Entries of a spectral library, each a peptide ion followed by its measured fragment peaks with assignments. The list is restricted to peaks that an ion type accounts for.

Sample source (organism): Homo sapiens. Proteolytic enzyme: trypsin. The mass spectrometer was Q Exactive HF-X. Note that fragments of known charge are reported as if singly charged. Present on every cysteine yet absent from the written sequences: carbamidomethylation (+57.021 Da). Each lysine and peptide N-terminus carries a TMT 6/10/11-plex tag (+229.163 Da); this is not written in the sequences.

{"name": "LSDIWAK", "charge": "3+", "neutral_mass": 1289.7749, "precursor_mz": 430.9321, "data": [[159.092,785,"imm(W)"],[230.171,289,"tag ion"],[315.260,40,"a(1)"],[343.255,72,"b(1)"],[376.277,402,"y(1)"],[447.314,575,"y(2)"],[527.304,23,"b(3)-18"],[545.315,999,"b(3)"],[616.367,64,"y(3)-17"],[630.404,37,"a(4)"],[633.393,69,"y(3)"],[658.399,134,"b(4)"],[844.477,16,"b(5)"]]}
Certainty: 0.95

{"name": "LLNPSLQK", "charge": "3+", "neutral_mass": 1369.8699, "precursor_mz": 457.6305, "data": [[157.098,79,"PS-28 internal"],[167.082,126,"PS-18 internal"],[185.093,39,"PS internal"],[230.171,502,"tag ion"],[244.158,38,"y(2)-17^2+"],[315.260,127,"a(1)"],[343.255,406,"b(1)"],[376.277,764,"y(1)"],[428.345,45,"a(2)"],[486.325,45,"y(2)-18"],[487.309,197,"y(2)-17"],[504.336,509,"y(2)"],[542.388,102,"a(3)"],[570.383,999,"b(3)"],[617.420,250,"y(3)"],[704.453,61,"y(4)"],[726.473,37,"a(5)"],[736.457,122,"b(5)-18"],[754.469,72,"b(5)"]]}
Certainty: 0.99

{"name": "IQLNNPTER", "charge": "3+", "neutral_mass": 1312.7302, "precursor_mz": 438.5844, "data": [[101.071,56,"imm(Q)"],[102.055,45,"imm(E)"],[112.087,59,"imm(R-17)"],[158.093,78,"y(1)-17"],[175.119,468,"y(1)"],[230.171,650,"tag ion"],[286.152,101,"y(2)-18"],[304.162,139,"y(2)"],[315.260,208,"a(1)"],[343.255,631,"b(1)"],[387.200,49,"y(3)-18"],[405.210,251,"y(3)"],[443.319,90,"a(2)"],[471.314,999,"b(2)"],[484.252,67,"y(4)-18"],[485.236,71,"y(4)-17"],[502.263,732,"y(4)"],[556.404,99,"a(3)"],[584.399,255,"b(3)"],[616.307,117,"y(5)"],[698.442,218,"b(4)"]]}
Certainty: 0.99

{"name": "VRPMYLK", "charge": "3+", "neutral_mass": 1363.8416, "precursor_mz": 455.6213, "data": [[136.076,238,"imm(Y)"],[230.171,999,"tag ion"],[376.277,640,"y(1)"],[489.361,210,"y(2)"],[565.367,132,"b(3)-17"],[652.425,109,"y(3)"],[696.408,141,"b(4)-17"],[1364.853,639,"p"]]}
Certainty: 0.95